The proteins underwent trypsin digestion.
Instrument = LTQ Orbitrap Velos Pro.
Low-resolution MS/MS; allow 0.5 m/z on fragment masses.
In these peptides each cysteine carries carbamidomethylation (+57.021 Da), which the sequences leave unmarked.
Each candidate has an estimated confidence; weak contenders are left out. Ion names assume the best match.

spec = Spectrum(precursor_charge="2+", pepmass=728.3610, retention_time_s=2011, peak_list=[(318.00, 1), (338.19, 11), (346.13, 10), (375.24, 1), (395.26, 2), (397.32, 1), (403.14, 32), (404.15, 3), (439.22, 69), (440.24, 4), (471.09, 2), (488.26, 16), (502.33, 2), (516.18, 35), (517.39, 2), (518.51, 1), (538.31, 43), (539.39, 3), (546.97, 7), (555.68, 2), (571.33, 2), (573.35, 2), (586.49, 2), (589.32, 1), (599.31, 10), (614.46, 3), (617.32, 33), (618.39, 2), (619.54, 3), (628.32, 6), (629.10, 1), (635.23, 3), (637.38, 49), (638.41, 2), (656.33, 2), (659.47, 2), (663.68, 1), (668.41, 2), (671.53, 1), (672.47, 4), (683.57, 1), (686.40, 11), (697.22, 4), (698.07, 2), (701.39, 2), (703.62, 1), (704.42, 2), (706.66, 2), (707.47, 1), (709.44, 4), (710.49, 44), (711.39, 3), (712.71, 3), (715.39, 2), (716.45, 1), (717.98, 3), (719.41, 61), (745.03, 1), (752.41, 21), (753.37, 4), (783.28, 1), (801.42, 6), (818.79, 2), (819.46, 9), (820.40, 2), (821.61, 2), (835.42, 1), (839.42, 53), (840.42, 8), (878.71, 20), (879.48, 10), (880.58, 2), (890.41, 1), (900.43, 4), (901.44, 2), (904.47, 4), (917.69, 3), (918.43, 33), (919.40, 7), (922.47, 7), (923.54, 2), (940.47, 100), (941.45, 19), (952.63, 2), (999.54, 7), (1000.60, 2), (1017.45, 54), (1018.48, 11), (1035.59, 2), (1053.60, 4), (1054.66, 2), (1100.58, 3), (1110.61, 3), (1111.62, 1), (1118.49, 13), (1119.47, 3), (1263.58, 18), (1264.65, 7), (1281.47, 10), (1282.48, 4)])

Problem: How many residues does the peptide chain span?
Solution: Residue count: 13.

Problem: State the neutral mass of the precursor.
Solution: 1454.707 Da, from (m/z − 1.00728) × 2.

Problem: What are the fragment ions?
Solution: 338.19 = y2 +YR | 439.22 = y3 +T | 538.31 = y4 +V | 637.38 = y5 +V | 752.41 = y6 +D | 839.42 = y7 +S | 940.47 = y8 +T | 1053.60 = y9 +L | 1110.61 = y10 +G | 346.13 = b3 +[-17.0265]-QAY | 403.14 = b4 +G | 516.18 = b5 +L | 617.32 = b6 +T | 704.42 = b7 +S | 819.46 = b8 +D | 918.43 = b9 +V | 1017.45 = b10 +V | 1118.49 = b11 +T | 1281.47 = b12 +Y | 922.47 = y8-H2O | 599.31 = b6-H2O | 686.40 = b7-H2O | 801.42 = b8-H2O | 900.43 = b9-H2O | 999.54 = b10-H2O | 1100.58 = b11-H2O | 1263.58 = b12-H2O | 488.26 = a5 | 719.41 = p-H2O^2+ | 404.15 = b4 iso1 | 440.24 = y3 iso1 | 539.39 = y4 iso1 | 618.39 = b6 iso1 | 638.41 = y5 iso1 | 753.37 = y6 iso1 | 820.40 = b8 iso1 | 840.42 = y7 iso1 | 919.40 = b9 iso1 | 941.45 = y8 iso1 | 1000.60 = b10-H2O iso1 | 1018.48 = b10 iso1 | 1054.66 = y9 iso1 | 1111.62 = y10 iso1 | 1119.47 = b11 iso1 | 1282.48 = b12 iso1

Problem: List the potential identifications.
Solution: [-17.0265]-QAYGLTSDVVTYR
Chance of being right: 0.99
Alternative assignments: none in contention

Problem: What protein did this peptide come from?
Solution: UPF0182 protein Rv3193c (Rv3193c, P9WFL3), residues 333 to 345.

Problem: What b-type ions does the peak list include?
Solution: b3, b4, b5, b6, b7, b8, b9, b10, b11 and b12.